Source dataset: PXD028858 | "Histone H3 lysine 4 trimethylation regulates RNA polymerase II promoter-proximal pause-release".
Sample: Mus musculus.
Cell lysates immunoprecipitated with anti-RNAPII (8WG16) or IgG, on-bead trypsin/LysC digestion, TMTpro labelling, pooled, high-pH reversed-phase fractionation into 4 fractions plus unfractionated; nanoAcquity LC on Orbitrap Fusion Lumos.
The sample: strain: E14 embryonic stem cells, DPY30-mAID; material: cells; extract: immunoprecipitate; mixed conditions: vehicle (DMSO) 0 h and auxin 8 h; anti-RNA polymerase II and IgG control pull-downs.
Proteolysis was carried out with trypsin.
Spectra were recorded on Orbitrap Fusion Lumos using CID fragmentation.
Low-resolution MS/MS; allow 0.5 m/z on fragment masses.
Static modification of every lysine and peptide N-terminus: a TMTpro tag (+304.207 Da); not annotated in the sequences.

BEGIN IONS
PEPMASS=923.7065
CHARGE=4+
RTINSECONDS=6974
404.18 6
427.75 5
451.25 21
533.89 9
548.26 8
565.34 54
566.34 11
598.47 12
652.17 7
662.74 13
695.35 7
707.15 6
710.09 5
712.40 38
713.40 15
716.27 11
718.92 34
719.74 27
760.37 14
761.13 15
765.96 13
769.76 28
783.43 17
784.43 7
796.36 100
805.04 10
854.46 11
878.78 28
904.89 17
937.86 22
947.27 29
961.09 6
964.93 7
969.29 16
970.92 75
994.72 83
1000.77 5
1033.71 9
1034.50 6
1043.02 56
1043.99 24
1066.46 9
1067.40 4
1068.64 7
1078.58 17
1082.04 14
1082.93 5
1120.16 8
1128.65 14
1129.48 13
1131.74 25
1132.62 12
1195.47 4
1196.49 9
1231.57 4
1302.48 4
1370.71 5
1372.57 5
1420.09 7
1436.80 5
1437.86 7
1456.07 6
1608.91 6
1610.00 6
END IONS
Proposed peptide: VGTDM[+15.9949]LEEQITAFEDYVQSM[+15.9949]DVAAFNK
Match confidence: confident
Mods: oxidation on M5 and oxidation on M20 | Formula: C149[13C]14H253N33[15N]4O55S2 | Calculated mass: 3690.7930 Da | Precursor error: +1.0 ppm | Cleavages seen: 15 of 26 | Neutral mass: 3690.797 Da | Stretches of unproven order: G2-E7, Q9-I10, T11-A12, D15-Y16, Q18-M20, D21-V22
Peak identities:
451.25: y1
565.34: y2
712.40: y3
783.43: y4
854.46: y5
427.75: y5 2+
1068.64: y7
904.89: y13 2+
969.29: y14 2+
1128.65: y17 2+
404.18: b1
1066.46: b7
533.89: b7 2+
598.47: b8 2+
1436.80: b10
718.92: b10 2+
1608.91: b12
805.04: b12 2+
878.78: b13 2+
1082.04: b16 2+
1131.74: b17 2+
1420.09: b22 2+
548.26: y2-NH3
695.35: y3-NH3
1033.71: y15-H2O 2+
796.36: a5
566.34: y2 iso1
713.40: y3 iso1
784.43: y4 iso1
1067.40: b7 iso1
1610.00: b12 iso1